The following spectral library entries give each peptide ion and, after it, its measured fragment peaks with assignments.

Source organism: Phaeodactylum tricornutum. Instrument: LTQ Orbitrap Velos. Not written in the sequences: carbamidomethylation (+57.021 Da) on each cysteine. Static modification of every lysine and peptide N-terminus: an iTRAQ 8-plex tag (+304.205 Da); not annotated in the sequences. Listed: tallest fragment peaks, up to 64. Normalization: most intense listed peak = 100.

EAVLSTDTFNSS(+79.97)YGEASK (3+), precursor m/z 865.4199
136.076 <12> [imm Y] 180.668 <5>
219.194 <12> 253.094 <7>
262.119 <8> [FN internal] 405.161 <6> [STDT internal]
434.254 <13> [b1] 444.262 <7>
451.314 <25> [y1] 478.189 <6> [DTFN internal]
479.761 <6> [y6++] 488.181 <6>
500.239 <7> 505.292 <13> [b2]
538.348 <49> [y2] 548.783 <7>
552.297 <20> 557.789 <10> [y8-H3PO4++]
561.302 <19> 577.964 <5>
595.234 <6> 604.358 <39> [b3]
609.386 <62> [y3] 625.832 <24>
634.839 <6> 682.845 <6>
717.443 <65> [b4] 726.372 <6>
735.373 <15> 738.428 <24> [y4]
777.442 <6> [y5-H2O] 794.452 <12>
795.450 <100> [y5] 804.474 <22> [b5]
819.903 <9> 820.753 <10>
826.768 <7> 827.093 <15>
870.919 <11> 877.367 <5>
905.521 <12> [b6] 935.944 <6>
952.001 <6> 958.515 <20> [y6]
1020.551 <33> [b7] 1027.541 <7> [y7-H3PO4]
1087.534 <8> 1096.555 <48>
1103.590 <18> [b8-H2O] 1114.566 <11> [y8-H3PO4]
1121.597 <41> [b8] 1210.594 <19>
1211.582 <6> 1250.649 <18> [b9-H2O]
1268.663 <28> [b9] 1382.711 <25> [b10]
1469.726 <7> [b11] 1538.755 <10> [b12-H3PO4]
1539.782 <5> [b12-H3PO4 13C] 1553.189 <5>
1618.752 <6> 1817.651 <14>
1859.720 <13> 1962.443 <17>
Est. probability: 0.90
Alternative assignments: EAVLSTDTFNS(+79.97)SYGEASK [0.05]